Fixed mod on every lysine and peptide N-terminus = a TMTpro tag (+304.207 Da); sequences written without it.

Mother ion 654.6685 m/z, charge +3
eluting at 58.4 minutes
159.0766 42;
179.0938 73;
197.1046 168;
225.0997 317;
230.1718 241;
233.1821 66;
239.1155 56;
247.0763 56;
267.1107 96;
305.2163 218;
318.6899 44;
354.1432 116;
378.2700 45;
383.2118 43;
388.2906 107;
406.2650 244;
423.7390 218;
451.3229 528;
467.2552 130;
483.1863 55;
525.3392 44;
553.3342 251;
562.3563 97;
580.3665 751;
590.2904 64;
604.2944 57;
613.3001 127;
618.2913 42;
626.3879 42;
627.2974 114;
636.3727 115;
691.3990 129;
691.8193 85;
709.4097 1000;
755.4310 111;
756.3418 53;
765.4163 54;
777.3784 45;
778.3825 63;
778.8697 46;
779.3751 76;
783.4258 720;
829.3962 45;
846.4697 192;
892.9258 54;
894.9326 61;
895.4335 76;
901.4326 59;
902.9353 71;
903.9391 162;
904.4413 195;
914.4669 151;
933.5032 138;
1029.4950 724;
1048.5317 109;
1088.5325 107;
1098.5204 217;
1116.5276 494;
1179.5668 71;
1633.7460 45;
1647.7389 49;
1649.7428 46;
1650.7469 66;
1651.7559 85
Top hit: TFTEMDSHEEK (99%)
Modifications: only the fixed ones
Elemental formula: C72[13C]14H134N16[15N]4O29S
Calculated mass: 1960.9697 Da
Precursor error: +7.1 ppm
Matched intensity: 81%
Backbone bonds with an ion: 9 of 10
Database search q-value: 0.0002
From protein: Coatomer subunit delta (Arcn1, Q5XJY5)
Protein positions: 132-142
Residues the ladder does not order: T3-E4
Fragment matches:
| m/z | ion |
|---|---|
| 451.3229 | y_1 |
| 580.3665 | y_2 |
| 709.4097 | y_3 |
| 846.4697 | y_4 |
| 423.7390 | y_4++ |
| 933.5032 | y_5 |
| 467.2552 | y_5++ |
| 1048.5317 | y_6 |
| 1179.5668 | y_7 |
| 590.2904 | y_7++ |
| 778.8697 | y_10++ |
| 406.2650 | b_1 |
| 553.3342 | b_2 |
| 783.4258 | b_4 |
| 914.4669 | b_5 |
| 1029.4950 | b_6 |
| 1116.5276 | b_7 |
| 627.2974 | b_8++ |
| 691.8193 | b_9++ |
| 756.3418 | b_10++ |
| 562.3563 | y_2-H2O |
| 691.3990 | y_3-H2O |
| 636.3727 | b_3-H2O |
| 765.4163 | b_4-H2O |
| 1098.5204 | b_7-H2O |
| 618.2913 | b_8-H2O++ |
| 378.2700 | a_1 |
| 525.3392 | a_2 |
| 626.3879 | a_3 |
| 755.4310 | a_4 |
| 1088.5325 | a_7 |
| 197.1046 | int SH-CO |
| 225.0997 | int SH |
| 239.1155 | int HE-CO |
| 247.0763 | int MD |
| 267.1107 | int HE |
| 354.1432 | int SHE |
| 483.1863 | int SHEE |
| 305.2163 | whole tag |
| 779.3751 | y_10++ M+1 |

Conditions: Biological source: Mus musculus. Recorded for this sample: run type: fraction series; material: cerebellum; fraction: 54. Proteins were proteolysed with trypsin. Spectra were recorded on Orbitrap Exploris 480 using HCD fragmentation.